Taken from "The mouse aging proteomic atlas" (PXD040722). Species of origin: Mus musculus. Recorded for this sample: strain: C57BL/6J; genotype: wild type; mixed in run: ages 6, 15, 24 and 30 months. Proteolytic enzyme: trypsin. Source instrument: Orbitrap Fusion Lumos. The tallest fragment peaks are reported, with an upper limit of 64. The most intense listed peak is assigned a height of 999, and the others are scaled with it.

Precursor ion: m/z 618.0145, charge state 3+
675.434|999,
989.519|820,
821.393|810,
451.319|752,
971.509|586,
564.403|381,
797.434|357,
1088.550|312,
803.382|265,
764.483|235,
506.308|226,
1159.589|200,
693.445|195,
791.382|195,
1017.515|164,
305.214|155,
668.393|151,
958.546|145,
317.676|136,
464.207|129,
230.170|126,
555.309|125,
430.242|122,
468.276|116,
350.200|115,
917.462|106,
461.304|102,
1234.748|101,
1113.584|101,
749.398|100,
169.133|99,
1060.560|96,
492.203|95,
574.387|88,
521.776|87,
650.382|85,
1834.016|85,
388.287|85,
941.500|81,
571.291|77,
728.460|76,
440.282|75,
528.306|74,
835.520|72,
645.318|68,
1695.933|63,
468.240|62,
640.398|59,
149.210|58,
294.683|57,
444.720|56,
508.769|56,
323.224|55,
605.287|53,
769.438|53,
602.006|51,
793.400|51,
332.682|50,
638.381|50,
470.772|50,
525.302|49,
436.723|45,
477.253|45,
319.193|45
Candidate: not identified
Observed mass: 1851.022 Da